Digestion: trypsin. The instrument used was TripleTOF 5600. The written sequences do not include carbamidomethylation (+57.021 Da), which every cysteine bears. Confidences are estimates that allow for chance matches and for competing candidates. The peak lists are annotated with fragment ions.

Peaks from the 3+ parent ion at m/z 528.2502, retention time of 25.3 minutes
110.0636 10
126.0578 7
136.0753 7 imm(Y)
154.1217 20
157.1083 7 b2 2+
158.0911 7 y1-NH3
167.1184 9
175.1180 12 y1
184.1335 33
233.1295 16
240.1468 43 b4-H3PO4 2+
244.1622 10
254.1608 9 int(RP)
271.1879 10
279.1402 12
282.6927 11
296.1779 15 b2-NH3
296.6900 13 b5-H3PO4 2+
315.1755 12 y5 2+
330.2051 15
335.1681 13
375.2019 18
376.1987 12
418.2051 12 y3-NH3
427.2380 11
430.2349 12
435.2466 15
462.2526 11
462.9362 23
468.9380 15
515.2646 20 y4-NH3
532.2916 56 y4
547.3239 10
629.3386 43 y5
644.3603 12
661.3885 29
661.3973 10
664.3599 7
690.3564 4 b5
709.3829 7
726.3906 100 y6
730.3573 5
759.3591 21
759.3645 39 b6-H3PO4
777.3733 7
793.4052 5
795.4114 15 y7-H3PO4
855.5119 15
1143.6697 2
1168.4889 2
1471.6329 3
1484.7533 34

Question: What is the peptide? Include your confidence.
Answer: RRPS[+79.9663]LS[+79.9663]PPPPYR
Posterior probability: 99%